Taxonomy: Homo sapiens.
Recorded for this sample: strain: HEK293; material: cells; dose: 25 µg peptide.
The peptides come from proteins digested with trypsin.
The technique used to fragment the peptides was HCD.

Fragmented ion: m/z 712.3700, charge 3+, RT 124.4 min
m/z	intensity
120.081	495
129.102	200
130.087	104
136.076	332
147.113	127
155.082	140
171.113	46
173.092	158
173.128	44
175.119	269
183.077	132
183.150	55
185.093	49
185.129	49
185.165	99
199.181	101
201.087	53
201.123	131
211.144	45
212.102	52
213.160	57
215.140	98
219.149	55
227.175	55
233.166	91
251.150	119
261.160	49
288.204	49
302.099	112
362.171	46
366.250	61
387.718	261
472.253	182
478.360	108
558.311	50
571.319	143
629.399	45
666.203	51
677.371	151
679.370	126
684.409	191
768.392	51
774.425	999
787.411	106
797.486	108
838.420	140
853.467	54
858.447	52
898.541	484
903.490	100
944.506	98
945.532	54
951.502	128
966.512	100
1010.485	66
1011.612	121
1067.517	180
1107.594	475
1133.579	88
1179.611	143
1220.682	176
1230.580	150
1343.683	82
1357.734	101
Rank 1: EAQ[+0.9840]TSFLHLGYLPNQLFR - 90%
Error: +1.6 ppm
Bond coverage: 8 of 17
Taxon: Homo sapiens
Measured neutral mass: 2134.088 Da
Order not fixed by the main ion series: E1-A2, T4-L7, G10-L12, N14-F17
Labelled peaks: 120.081 is immonium F, 136.076 is immonium Y, 171.113 is internal LG, 173.092 is a2+, 175.119 is y1+, 183.077 is b2-H2O+, 183.150 is internal LP-CO, 201.087 is b2+, 211.144 is internal LP, 212.102 is internal PN, 233.166 is internal FL-CO, 251.150 is internal LH, 261.160 is internal FL, 387.718 is y6++, 677.371 is y5+, 679.370 is y11++, 774.425 is y6+, 903.490 is y15++, 1010.485 is b9-H2O+, 1067.517 is b10-H2O+, 1107.594 is y9+, 1220.682 is y10+, 1230.580 is b11-H2O+, 1357.734 is y11+